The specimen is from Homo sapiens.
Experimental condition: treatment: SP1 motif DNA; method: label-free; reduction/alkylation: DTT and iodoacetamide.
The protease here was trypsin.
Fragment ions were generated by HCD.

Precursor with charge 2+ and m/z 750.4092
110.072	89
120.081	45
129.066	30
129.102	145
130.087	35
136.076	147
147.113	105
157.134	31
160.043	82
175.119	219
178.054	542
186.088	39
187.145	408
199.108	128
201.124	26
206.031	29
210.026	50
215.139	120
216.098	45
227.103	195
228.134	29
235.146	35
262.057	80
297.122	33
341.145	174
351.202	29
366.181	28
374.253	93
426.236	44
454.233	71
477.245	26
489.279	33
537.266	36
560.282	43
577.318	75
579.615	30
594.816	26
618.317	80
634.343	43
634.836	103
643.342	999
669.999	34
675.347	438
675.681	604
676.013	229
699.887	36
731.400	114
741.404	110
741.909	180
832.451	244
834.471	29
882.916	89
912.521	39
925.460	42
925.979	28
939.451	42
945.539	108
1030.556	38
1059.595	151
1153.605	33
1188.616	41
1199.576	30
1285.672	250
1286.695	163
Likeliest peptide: TLPENLTLEDAKR
Match confidence: very strong, 99%
Modified residues: none
Formula: C64H110N18O23
Precursor mass error: +3.1 ppm
Taxon: Homo sapiens
Precursor neutral mass: 1498.804 Da
Stretches of unproven order: A11-K12
Identified fragments: y1 at 175.119 | y3 at 374.253 | y4 at 489.279 | y5 at 618.317 | y6 at 731.400 | y7 at 832.451 | y8 at 945.539 | y9 at 1059.595 | y10 at 1188.616 | y10++ at 594.816 | y11 at 1285.672 | y11++ at 643.342 | y12++ at 699.887 | b2 at 215.139 | y11-H2O++ at 634.343 | y11-NH3++ at 634.836 | b5-H2O at 537.266 | a2 at 187.145 | p-H2O++ at 741.404 | int. PE-CO at 199.108 | int. PE at 227.103 | int. NL at 228.134 | int. PEN at 341.145 | int. LPEN at 454.233 | p-H2O++ 13C at 741.909